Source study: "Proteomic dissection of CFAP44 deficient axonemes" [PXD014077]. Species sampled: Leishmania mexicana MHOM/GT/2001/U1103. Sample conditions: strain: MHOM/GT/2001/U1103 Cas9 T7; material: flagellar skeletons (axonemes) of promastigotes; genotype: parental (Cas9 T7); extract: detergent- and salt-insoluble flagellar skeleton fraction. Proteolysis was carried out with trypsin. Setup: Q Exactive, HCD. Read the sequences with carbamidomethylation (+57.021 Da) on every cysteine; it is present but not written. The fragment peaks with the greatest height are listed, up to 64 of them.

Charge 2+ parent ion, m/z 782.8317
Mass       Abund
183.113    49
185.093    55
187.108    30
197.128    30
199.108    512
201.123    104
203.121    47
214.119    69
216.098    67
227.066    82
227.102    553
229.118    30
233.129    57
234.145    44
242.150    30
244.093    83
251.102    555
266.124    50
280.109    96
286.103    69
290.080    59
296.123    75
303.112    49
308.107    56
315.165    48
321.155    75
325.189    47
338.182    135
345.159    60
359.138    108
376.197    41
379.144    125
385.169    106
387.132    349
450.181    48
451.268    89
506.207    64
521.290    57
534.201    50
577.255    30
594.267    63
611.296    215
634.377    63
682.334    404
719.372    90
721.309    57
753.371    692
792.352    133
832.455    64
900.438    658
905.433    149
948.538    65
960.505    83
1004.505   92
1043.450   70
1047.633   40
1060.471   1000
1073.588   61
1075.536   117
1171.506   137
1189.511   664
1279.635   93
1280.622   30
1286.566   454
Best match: DYPECFAACLYR
Posterior probability: 0.99
Lower-ranked matches: -
Mods: only the fixed ones
Monoisotopic mass: 1563.6486 Da
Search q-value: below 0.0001
Protein match: Clathrin heavy chain (LMXM_36_1630, E9AST4)
Protein's organism: Leishmania mexicana
Measured neutral mass: 1563.649 Da
Labelled peaks:
1060.471,y8
753.371,y6
1189.511,y9
900.438,y7
251.102,a2
227.102,int. PE
199.108,int. PE-CO
1286.566,y10
682.334,y5
387.132,int. PEC
611.296,y4
1171.506,y9-H2O
338.182,y2
379.144,int. CFA
280.109,int. CF-CO
451.268,y3
321.155,y2-NH3
1043.450,y8-NH3
594.267,y4-NH3
345.159,int. ACL
290.080,int. EC
308.107,int. CF
534.201,int. PECF
303.112,int. AAC
450.181,int. CFAA